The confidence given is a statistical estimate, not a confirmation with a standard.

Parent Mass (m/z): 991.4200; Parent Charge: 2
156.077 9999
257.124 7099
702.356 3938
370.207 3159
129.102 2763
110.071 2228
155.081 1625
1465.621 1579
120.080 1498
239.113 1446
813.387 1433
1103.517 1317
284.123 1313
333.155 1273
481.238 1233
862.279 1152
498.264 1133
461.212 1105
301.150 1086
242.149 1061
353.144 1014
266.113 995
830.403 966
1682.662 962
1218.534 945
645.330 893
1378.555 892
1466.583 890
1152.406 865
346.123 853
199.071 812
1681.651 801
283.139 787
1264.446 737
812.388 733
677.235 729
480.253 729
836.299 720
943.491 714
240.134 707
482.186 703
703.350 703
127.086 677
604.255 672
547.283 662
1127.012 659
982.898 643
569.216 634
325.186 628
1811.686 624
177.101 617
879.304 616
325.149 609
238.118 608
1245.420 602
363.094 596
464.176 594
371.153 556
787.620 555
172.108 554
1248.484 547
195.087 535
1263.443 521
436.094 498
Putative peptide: [+43.0058]-KESESC[+57.0215]DC[+57.0215]LQGFQLTH (0.99)
Elemental formula: C80H124N24O31S2
Mass error: -2.6 ppm
Intensity explained: 70%
Cleavages seen: 14 of 15
Residues whose order the peaks leave open: S3-E4
Assigned peaks: 156.08: y1; 257.12: y2; 370.21: y3; 498.26: y4; 645.33: y5; 702.36: y6; 830.40: y7; 943.49: y8; 1103.52: y9; 1218.53: y10; 1465.62: y12; 172.11: b1; 301.15: b2; 604.26: b5; 879.30: b7; 239.11: y2-18; 480.25: y4-18; 481.24: y4-17; 813.39: y7-17; 283.14: b2-18; 284.12: b2-17; 371.15: b3-17; 862.28: b7-17; 1263.44: b10-17; 1466.58: b12-18; 982.90: precursor-17(2+); 242.15: LQ internal; 333.16: QGF internal; 346.12: ESE internal; 363.09: SC[+57.0215]D internal; 436.09: C[+57.0215]DC[+57.0215] internal; 461.21: QGFQ internal; 110.07: imm(H); 120.08: imm(F); 1264.45: b10-17 M+1

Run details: Source organism: Homo sapiens. Sample details: clinical group: histologically normal; time: adult; material: spinal cord; extract: basic reversed-phase peptide fractionation; method: basic reversed-phase fractionation, LTQ Orbitrap Elite; fraction: 05. Method used for fragmentation: HCD.